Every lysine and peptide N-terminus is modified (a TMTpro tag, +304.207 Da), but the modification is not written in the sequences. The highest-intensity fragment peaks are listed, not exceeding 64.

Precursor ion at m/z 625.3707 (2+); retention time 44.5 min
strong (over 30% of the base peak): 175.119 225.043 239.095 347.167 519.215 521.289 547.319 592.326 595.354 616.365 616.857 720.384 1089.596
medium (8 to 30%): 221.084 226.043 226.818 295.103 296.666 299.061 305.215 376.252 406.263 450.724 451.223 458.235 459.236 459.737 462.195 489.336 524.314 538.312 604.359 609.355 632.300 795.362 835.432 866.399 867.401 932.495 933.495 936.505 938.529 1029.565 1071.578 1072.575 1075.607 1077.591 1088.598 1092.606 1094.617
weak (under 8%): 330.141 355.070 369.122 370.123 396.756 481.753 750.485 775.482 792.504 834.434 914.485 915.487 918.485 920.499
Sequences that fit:
#1 AIFRPGER, 0.80
Measured neutral mass: 1248.727 Da
Fragment ions:
175.119 y1+
458.235 y4+
376.252 b1+
489.336 b2+
792.504 b4+
396.756 b4++
1075.607 b7+
538.312 b7++
775.482 b4-NH3+
616.365 p-H2O++
616.857 p-NH3++
305.215 intact tag

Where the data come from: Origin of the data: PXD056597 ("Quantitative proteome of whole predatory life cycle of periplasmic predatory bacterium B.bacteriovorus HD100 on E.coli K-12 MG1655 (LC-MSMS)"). The material is from Bdellovibrio bacteriovorus HD100. Sample details: strain: HD100 and K-12 MG1655; material: cell pellet; genotype: wild type; medium: Ca/HEPES buffer. The peptides come from proteins digested with trypsin. Mass spectrometer: Orbitrap Fusion Lumos.